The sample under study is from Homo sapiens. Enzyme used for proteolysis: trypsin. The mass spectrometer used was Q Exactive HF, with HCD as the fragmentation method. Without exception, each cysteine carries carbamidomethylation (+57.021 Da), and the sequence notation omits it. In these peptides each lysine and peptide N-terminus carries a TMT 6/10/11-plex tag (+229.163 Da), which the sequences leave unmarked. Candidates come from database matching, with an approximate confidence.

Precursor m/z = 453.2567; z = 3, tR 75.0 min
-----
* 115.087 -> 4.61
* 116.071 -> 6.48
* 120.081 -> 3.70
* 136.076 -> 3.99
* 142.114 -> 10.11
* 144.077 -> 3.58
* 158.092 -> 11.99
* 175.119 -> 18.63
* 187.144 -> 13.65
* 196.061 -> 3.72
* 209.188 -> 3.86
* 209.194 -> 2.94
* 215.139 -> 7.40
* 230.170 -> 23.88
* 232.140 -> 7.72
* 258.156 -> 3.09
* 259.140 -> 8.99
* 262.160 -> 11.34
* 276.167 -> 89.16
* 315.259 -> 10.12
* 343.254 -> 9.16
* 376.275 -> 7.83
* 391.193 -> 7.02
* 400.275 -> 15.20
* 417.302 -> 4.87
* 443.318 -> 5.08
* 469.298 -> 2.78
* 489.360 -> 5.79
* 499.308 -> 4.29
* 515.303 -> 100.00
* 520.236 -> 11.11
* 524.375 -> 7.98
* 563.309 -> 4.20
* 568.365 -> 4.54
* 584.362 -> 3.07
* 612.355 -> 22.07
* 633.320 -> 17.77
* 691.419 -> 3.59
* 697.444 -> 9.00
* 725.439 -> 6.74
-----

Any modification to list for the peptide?
Nope.

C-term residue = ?
Arginine, written R.

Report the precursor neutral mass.
Neutral mass = 3 × (m/z − 1.00728) = 1356.748 Da.

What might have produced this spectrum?
IGDPLLEDTR (prob. 99%)

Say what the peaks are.
y1-NH3 158.092
y1 175.119
tag ion 230.170
y2-H2O 258.156
y2-NH3 259.140
y2 276.167
a1 315.259
b1 343.254
y3 391.193
b2 400.275
b3 515.303
y4 520.236
a4 584.362
b4 612.355
y5 633.320
a5 697.444
b5 725.439

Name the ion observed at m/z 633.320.
The identity of the m/z 633.320 peak is y5: the last 5 residues (LEDTR), charge 1+.